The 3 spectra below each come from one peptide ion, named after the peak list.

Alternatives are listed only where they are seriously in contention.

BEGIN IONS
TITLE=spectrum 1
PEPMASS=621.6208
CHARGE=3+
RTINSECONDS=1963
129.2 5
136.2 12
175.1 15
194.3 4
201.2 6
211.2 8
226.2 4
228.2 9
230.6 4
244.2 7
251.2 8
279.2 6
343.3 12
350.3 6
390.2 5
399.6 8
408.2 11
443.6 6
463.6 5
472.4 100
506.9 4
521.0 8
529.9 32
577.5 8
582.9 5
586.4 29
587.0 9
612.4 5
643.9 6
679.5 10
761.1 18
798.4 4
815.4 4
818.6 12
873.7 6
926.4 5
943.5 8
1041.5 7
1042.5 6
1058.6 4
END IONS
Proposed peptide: VQDYADIDGAPEERER
Certainty: 99%
Monoisotopic mass: 1861.8442 Da
Peak labels: y1 (175.1), y6 (815.4), y6 2+ (408.2), y8 (943.5), y8 2+ (472.4), y9 (1058.6), y9 2+ (529.9), y10 2+ (586.4), y11 2+ (643.9), y12 2+ (679.5), y13 2+ (761.1), y14 2+ (818.6), b2 (228.2), b3 (343.3), y6-NH3 (798.4), y9-NH3 (1041.5), y9-H2O 2+ (521.0), b2-NH3 (211.2), imm Y (136.2), y9-NH3 13C (1042.5)

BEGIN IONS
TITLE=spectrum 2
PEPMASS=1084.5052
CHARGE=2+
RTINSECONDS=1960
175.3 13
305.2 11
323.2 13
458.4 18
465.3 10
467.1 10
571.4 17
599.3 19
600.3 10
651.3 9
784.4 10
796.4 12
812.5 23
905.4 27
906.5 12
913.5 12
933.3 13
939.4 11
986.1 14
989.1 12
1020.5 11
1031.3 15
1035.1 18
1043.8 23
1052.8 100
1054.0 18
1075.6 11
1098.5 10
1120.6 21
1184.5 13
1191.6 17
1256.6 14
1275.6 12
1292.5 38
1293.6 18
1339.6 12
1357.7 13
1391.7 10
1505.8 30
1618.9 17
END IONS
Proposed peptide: KGHYLNVTANTPEEM[Oxidation]YER
Certainty: 99%
Monoisotopic mass: 2167.0004 Da
Peak labels: y1 (175.3), y3 (467.1), y9 (1184.5), y17 2+ (1020.5), b3 (323.2), b5 (599.3), b7 (812.5), b8 (913.5), b10 (1098.5), y11-NH3 (1339.6), b3-H2O (305.2), a4 (458.4), a5 (571.4), a7 (784.4), prec-H2O 2+ (1075.6), b5 13C (600.3)

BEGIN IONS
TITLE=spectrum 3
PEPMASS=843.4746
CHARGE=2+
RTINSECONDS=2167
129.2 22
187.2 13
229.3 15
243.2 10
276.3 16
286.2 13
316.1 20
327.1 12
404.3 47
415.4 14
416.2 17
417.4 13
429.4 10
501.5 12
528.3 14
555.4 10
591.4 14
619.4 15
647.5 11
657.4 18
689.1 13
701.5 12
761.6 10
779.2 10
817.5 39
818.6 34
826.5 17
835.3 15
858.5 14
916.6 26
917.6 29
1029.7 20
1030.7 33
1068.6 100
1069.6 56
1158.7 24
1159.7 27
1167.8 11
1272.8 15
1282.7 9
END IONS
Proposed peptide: VGEEIEIVGIKDTRK
Certainty: 99%
Monoisotopic mass: 1684.9359 Da
Peak labels: y3 (404.3), y5 (647.5), y7 (817.5), y8 (916.6), y9 (1029.7), y10 (1158.7), b3 (286.2), b4 (415.4), b5 (528.3), b6 (657.4), b11 (1167.8), b12 (1282.7), a2 or y1-H2O (129.2)

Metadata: The biological source of the sample is Synechococcus sp. The study asks whether a type IV pilus helps marine picocyanobacteria stay suspended in the water column. Exoproteomes and cellular proteomes of wild-type Synechococcus sp. WH7803 were compared with a pili deletion mutant grown in ASW medium under optimal conditions. Conditions of this sample: strain: WH7803; genotype: wild type; medium: ASW medium. The digestion used trypsin. Spectra were acquired by HCD fragmentation; the instrument was Orbitrap Fusion. Low-resolution MS/MS; allow 0.5 m/z on fragment masses.